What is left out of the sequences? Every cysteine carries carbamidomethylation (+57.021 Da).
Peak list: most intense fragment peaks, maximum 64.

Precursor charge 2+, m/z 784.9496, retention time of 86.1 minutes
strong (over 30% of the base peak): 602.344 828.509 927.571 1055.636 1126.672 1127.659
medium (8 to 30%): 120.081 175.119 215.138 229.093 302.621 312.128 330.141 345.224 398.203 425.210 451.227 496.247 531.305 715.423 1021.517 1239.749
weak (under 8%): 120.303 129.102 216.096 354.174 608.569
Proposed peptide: GGNTLAQVLIAWGLR (prob. 0.99)
PTMs: none | Elemental formula: C71H117N21O19 | Calculated mass: 1567.8835 Da | Share of listed intensity explained: 78% | Bond coverage: 11 of 14 | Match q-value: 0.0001 | Protein: D-xylose reductase [NAD(P)H] (ASPBRDRAFT_40027, A0A1L9USV6) | Protein positions: 246-260 | Neutral mass: 1567.885 Da | Residues whose order the peaks leave open: G1-N3, G13-L14
Ions assigned: y1+ at 175.12, internal TL at 215.14, internal NT at 216.10, b3+ at 229.09, b4-H2O+ at 312.13, b4+ at 330.14, y3+ at 345.22, b5-H2O+ at 425.21, b6-H2O+ at 496.25, y4+ at 531.31, y5+ at 602.34, y6+ at 715.42, y7+ at 828.51, y8+ at 927.57, y9+ at 1055.64, y10+ at 1126.67, y11+ at 1239.75

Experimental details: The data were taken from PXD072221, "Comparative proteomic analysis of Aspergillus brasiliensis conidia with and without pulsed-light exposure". The sample is from Aspergillus brasiliensis CBS 101740. Recorded for this sample: strain: CBS 101740; material: conidia; treatment: pulsed light; dose: 1.24 J/cm2. Digestion of the proteins employed trypsin. Instrument = Q Exactive HF.